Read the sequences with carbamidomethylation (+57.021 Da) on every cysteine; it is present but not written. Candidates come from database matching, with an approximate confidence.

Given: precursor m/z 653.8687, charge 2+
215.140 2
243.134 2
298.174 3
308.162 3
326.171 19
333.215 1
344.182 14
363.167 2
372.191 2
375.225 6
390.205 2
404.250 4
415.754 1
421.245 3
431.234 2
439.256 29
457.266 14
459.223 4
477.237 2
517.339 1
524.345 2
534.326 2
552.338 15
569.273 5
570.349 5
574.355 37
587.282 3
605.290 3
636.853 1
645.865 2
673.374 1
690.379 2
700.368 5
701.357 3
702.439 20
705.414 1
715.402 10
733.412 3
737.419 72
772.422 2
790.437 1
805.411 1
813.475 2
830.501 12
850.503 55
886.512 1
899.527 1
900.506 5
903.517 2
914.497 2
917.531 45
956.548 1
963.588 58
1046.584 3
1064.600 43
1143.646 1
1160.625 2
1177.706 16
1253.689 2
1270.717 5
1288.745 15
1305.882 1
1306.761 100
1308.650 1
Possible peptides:
  ELFSQIK[hydroxyisobutyryl]DLK, high
Calculated mass: 1305.7180 Da
Error: +3.7 ppm
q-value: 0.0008
Organism: Mus musculus
Neutral mass: 1305.723 Da
Residues whose order the peaks leave open: E1-L2, I6-K7, D8-L9
Annotation: 215.140 is a2, 243.134 is b2, 363.167 is internal FSQ, 372.191 is b3-H2O, 375.225 is y3, 390.205 is b3, 415.754 is y6++, 459.223 is b4-H2O, 477.237 is b4, 587.282 is b5-H2O, 605.290 is b5, 700.368 is b6-H2O, 701.357 is b6-NH3, 702.439 is y5, 813.475 is y6-NH3, 830.501 is y6, 899.527 is y7-H2O, 900.506 is y7-NH3, 914.497 is b7-H2O, 917.531 is y7, 1046.584 is y8-H2O, 1064.600 is y8, 1160.625 is b9

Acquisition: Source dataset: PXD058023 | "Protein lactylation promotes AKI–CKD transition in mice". This sample is of Mus musculus origin. The study asks whether protein lactylation drives the transition from acute kidney injury to chronic kidney disease in mice. Severe and moderate ischemic AKI models (35 or 25 min bilateral renal ischemia) were compared, and the lactylome of kidney tissue was profiled over time after injury. Sample details: material: kidney. Protease used: trypsin. Instrument | timsTOF Pro. Multiply charged fragments may be listed at their singly charged m/z, since the data were charge-deconvoluted.